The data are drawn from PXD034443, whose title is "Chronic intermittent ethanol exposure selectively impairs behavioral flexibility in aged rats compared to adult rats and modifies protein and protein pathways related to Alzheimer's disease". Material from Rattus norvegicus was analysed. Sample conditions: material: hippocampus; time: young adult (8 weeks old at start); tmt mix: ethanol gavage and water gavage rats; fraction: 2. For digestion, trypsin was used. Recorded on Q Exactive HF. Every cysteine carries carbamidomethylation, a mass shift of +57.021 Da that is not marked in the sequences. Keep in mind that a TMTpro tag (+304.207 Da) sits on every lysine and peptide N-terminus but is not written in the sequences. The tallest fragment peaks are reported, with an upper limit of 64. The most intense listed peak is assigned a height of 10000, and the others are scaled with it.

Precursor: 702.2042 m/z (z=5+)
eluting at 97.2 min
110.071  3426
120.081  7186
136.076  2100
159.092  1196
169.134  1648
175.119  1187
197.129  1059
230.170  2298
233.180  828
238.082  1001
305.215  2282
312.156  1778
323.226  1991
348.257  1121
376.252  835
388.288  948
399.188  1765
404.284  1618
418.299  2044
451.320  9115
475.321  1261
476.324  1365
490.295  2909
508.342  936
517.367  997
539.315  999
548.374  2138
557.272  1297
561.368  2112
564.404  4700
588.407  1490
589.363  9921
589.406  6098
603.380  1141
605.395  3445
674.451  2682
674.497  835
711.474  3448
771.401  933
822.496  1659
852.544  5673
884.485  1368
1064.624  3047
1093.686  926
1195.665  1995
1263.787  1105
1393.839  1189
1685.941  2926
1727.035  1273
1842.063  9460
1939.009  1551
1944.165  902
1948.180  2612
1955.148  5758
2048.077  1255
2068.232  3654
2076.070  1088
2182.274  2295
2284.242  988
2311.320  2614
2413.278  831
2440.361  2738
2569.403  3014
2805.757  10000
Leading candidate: KDPDMVKDIINEEEVQFLK (99%)
Modifications: only the fixed ones; Error: -0.1 ppm; Bond coverage: 14 of 18; Neutral mass: 3505.985 Da; Order not fixed by the main ion series: K1-D2, P3-D4, V6-K7, V15-Q16
Peak assignments: b8 (1842.063), y1 (451.320), immonium F (120.081), b9 (1955.148), b2 (852.544), y2 (564.404), b10 (2068.232), y3 (711.474), b4 (1064.624), b14 (2569.403), b13 (2440.361), b12 (2311.320), b11 (2182.274), intact tag (305.215), b5 (1195.665), b7 (1727.035)